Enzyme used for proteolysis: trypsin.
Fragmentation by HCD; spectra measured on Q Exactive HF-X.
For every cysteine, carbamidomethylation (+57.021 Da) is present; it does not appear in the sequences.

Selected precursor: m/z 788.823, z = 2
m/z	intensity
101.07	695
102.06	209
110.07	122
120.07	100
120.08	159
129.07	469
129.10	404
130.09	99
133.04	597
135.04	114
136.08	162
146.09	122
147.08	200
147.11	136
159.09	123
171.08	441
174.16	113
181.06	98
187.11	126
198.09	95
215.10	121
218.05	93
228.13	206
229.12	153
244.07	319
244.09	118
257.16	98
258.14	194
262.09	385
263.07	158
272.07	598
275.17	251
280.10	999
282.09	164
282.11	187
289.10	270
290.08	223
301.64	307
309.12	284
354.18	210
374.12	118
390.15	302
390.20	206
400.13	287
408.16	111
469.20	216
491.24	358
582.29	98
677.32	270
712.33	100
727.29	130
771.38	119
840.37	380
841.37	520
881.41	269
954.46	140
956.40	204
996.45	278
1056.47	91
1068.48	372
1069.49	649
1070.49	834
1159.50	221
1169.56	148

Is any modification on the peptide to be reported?
Yes, this peptide carries deamidation on N5.

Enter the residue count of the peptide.
12 residues in total.

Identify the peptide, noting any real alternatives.
ECQYN[Deamidated]GFWTDQK (99%)

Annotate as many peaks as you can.
147.11 is y1, 275.17 is y2, 390.20 is y3, 491.24 is y4, 677.32 is y5, 881.41 is y7, 996.45 is y8, 1159.50 is y9, 290.08 is b2, 129.10 is y1-H2O, 130.09 is y1-NH3, 257.16 is y2-H2O, 258.14 is y2-NH3, 272.07 is b2-H2O, 400.13 is b3-H2O, 102.06 is a1, 262.09 is a2, 390.15 is a3, 101.07 is imm. Q, 120.08 is imm. F, 133.04 is imm. C(cam), 136.08 is imm. Y, 159.09 is imm. W

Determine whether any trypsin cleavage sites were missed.
The peptide contains none.